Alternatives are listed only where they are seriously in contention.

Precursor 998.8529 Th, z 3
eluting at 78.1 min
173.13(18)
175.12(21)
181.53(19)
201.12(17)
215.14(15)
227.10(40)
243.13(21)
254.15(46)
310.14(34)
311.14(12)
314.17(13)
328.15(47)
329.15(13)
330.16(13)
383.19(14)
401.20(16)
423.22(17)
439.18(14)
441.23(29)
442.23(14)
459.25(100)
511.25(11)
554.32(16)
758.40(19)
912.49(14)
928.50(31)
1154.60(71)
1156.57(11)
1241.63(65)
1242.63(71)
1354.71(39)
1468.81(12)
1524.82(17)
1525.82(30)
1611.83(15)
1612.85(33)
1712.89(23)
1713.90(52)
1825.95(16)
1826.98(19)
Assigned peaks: 173.13: internal SL-CO, 175.12: y1, 201.12: internal SL, 215.14: internal TI, 227.10: internal EP, 243.13: internal LE, 254.15: b3-H2O, 310.14: internal PET-H2O, 314.17: internal LEA, 328.15: internal PET, 330.16: internal SLE, 383.19: b4-H2O, 401.20: b4, 441.23: y3-H2O, 459.25: y3, 511.25: b6-H2O, 554.32: internal PETII, 758.40: y6, 928.50: y8, 1154.60: y10, 1241.63: y11, 1242.63: y11 M+1, 1354.71: y12, 1524.82: y14, 1525.82: y14 M+1, 1611.83: y15, 1712.89: y16
Best candidate: ASLEAGAEPETIITSGLISPEGLAIDHFR
Confidence: 0.90
Could also be: none
Mods: none; Formula: C132H212N34O45; Monoisotopic mass: 2993.5346 Da; Precursor mass error: +0.8 ppm; Matched intensity: 78%; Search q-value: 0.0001; Order not fixed by the main ion series: A1-E4, A5-I13, G16-L17, P20-E21, G22-L23, A24-D26, H27-F28

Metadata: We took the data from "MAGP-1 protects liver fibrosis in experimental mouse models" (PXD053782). The sample comes from Mus musculus. Sample details: material: liver extracellular matrix scaffold; genotype: wild type (Mfap2+/+ littermate); treatment: carbon tetrachloride (CCl4) injection; time: 8 weeks of CCl4; extract: decellularized insoluble matrix, in-solution digest. The peptides come from proteins digested with trypsin. Peptides were fragmented with HCD and the spectra were recorded on LTQ Orbitrap Elite.